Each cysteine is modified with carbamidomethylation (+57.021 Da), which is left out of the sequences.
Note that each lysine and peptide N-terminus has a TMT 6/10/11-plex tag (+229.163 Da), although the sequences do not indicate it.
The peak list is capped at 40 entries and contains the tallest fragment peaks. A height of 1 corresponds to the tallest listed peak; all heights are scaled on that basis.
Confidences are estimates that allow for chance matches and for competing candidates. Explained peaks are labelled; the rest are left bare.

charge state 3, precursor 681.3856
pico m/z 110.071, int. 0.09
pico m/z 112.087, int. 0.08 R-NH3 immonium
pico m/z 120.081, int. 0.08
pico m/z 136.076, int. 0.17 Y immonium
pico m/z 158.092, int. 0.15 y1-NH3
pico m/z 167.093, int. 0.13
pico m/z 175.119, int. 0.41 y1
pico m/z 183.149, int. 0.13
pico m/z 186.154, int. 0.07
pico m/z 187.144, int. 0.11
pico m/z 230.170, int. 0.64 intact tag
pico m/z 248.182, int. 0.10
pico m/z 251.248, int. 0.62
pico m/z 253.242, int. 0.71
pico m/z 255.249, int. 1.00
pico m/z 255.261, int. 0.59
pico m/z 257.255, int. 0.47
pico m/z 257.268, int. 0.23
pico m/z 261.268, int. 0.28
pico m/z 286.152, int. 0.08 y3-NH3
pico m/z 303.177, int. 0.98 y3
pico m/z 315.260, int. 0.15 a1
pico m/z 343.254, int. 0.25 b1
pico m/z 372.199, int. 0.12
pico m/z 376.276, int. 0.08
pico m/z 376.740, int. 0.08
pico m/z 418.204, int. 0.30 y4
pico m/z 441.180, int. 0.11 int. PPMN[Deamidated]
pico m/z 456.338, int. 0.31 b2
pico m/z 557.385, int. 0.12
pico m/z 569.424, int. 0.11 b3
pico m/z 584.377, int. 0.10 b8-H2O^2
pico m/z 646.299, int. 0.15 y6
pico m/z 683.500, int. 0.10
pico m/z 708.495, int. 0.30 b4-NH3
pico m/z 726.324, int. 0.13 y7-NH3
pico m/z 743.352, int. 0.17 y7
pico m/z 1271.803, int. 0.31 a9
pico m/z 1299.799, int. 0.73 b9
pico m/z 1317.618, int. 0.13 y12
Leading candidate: ILIRPIYSNPPMN[Deamidated]GAR
Posterior probability: 99%
Competing matches: none in contention
Modifications: deamidation on N13
Elemental formula: C89[13C]4H153N24[15N]O24S
Monoisotopic mass: 2041.1346 Da
Bonds covered: 9 of 15
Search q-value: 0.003
Source protein: Aspartate aminotransferase (A0A3Q2FD41)
Position in protein: 308-323
Organism: Cyprinodon variegatus
Observed mass: 2041.135 Da

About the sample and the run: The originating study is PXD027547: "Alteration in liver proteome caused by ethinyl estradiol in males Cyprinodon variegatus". The sample originates from Cyprinodon variegatus. Experimental condition: run type: fraction series; material: liver; sex: male; TMT mix: 5 ethinyl estradiol 100 ng/L pools and 5 solvent control (DMSO) pools; time: 7 days exposure. Digest: trypsin. Instrument of acquisition: LTQ Orbitrap Elite.